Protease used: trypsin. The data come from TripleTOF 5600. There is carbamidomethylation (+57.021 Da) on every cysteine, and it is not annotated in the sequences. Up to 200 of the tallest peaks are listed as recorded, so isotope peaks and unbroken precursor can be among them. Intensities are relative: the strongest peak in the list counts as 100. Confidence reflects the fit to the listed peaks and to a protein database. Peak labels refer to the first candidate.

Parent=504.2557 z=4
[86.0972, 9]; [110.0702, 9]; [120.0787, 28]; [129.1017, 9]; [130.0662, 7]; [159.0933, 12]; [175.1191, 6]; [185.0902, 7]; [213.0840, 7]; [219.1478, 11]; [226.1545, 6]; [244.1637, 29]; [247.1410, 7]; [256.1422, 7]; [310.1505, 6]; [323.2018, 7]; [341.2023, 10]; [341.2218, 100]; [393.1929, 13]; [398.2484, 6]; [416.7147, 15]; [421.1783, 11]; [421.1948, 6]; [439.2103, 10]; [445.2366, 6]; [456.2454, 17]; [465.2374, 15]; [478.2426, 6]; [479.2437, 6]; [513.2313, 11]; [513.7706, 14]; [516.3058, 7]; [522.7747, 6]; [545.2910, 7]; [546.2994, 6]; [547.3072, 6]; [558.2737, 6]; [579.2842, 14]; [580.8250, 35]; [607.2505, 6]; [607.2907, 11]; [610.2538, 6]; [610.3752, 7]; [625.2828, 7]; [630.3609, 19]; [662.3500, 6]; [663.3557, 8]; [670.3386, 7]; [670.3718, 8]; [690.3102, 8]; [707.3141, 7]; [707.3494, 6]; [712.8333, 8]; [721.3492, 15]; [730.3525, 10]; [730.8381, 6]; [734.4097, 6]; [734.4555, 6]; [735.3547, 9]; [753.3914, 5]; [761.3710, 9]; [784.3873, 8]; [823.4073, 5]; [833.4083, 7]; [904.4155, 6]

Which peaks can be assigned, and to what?
110.0702 immonium H; 129.1017 y1-H2O; 159.0933 immonium W; 213.0840 b2-H2O; 226.1545 y2-H2O; 244.1637 y2; 310.1505 int(TAH); 341.2218 y3; 416.7147 b7-H2O^2; 421.1783 b4-H2O; 439.2103 y4-NH3; 456.2454 y4; 465.2374 b8-H2O^2; 513.7706 b9-H2O^2; 522.7747 b9^2; 607.2505 b5-H2O; 607.2907 b10-NH3^2; 625.2828 b5; 670.3386 y6; 721.3492 b12-H2O^2; 730.3525 b12^2; 735.3547 b6-H2O; 784.3873 y7; 833.4083 b7-NH3

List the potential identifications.
ETAHWKPPPWNDVDPPK (high, 99%)

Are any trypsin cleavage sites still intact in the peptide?
None.

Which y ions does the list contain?
y2, y3, y4, y6 and y7.